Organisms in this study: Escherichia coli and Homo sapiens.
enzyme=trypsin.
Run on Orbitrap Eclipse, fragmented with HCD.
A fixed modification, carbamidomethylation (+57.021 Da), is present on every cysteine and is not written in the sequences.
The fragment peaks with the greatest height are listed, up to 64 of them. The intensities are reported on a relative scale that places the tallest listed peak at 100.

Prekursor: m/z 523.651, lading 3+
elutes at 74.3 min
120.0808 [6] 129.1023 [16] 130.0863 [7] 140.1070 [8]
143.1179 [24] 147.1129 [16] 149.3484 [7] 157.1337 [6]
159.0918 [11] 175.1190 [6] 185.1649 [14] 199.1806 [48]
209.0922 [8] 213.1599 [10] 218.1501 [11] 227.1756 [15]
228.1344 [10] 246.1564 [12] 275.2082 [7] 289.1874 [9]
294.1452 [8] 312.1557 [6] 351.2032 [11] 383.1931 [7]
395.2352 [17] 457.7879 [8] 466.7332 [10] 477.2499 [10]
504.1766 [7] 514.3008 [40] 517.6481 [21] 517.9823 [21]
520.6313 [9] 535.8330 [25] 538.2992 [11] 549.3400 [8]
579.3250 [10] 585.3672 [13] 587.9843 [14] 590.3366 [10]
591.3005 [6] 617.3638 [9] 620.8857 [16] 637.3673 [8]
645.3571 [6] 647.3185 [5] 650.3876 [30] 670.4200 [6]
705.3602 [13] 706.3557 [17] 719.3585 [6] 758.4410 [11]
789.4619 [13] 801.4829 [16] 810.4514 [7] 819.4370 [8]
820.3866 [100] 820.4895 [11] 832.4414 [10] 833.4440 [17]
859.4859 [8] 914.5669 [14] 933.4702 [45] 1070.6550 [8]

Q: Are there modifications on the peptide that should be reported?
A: Yes, the peptide has propionylation on K9.

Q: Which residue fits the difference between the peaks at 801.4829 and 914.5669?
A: A difference of 113.0840 is observed; it matches leucine or isoleucine (L/I), residue mass 113.0841.

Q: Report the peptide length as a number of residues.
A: 14 amino acid residues.

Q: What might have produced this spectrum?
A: QTVAVGVIK[Propionyl]NVEKK
Confidence: fairly confident

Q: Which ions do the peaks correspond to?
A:
- y1-H2O, 129.1023
- y1-NH3, 130.0863
- y1, 147.1129
- int(AVG), 228.1344
- y2, 275.2082
- b3-NH3, 312.1557
- b4-NH3, 383.1931
- y7++, 457.7879
- precursor-H2O+++, 517.6481
- precursor-H2O+++ 13C, 517.9823
- y9++, 535.8330
- b6-H2O, 538.2992
- y10++, 585.3672
- y5, 617.3638
- y11++, 620.8857
- b7-H2O, 637.3673
- y12++, 670.4200
- y6, 801.4829
- y7, 914.5669
- y9, 1070.6550

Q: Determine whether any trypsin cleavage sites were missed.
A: Missed after K13; count 1.

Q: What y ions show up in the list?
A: y1, y2, y5, y6, y7, y9, y10, y11 and y12.